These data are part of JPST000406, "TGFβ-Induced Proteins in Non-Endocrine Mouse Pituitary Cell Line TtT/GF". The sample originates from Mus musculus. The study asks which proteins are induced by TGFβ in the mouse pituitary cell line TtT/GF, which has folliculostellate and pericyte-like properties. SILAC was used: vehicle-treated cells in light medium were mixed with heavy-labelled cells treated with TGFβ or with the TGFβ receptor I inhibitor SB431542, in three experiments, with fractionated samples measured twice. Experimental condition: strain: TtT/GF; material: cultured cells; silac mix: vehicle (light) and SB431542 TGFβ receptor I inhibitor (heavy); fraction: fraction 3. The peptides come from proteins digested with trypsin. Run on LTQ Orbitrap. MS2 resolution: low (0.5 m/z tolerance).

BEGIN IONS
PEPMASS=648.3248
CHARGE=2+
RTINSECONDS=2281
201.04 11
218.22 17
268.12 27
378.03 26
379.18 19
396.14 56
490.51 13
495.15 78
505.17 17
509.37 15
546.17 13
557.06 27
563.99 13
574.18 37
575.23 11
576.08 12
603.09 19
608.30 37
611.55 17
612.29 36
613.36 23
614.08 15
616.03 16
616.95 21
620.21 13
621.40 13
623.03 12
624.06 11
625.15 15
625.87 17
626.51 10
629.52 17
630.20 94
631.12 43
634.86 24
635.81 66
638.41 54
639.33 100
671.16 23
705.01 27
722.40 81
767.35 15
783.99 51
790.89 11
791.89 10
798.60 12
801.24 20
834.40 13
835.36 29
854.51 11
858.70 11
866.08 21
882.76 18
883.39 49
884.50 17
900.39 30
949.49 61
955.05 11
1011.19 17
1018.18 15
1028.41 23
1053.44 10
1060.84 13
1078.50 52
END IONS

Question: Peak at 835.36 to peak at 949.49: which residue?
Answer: gap=114.13; residue=asparagine (N); residue mass=114.04

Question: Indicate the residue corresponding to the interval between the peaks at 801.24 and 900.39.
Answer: Subtraction gives 99.15, which matches the residue mass of valine (V) (99.07).

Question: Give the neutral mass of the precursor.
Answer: In daltons, 1294.635, from (m/z − 1.00728) × 2.

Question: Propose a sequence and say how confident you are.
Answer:
#1 GC[Carbamidomethyl]ENLNLVQDK[Label:13C(6)] (prob. 99%)

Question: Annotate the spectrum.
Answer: 639.33: p-18(2+), 722.40: y6, 495.15: y4, 949.49: y8, 396.14: y3, 1078.50: y9, 608.30: y5, 574.18: b5, 900.39: b8, 835.36: y7, 268.12: y2, 557.06: b5-17, 1028.41: b9, 671.16: b6-17, 801.24: b7, 546.17: a5, 575.23: b5 13C

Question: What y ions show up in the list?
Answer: y2, y3, y4, y5, y6, y7, y8 and y9.

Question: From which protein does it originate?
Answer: FMR1-interacting protein NUFIP2 (Nufip2, Q5F2E7), residues 234 to 244.

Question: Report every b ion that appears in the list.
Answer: b5, b7, b8 and b9.

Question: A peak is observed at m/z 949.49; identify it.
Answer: That peak, m/z 949.49, is y8: the last 8 residues (NLNLVQDK), charge 1+.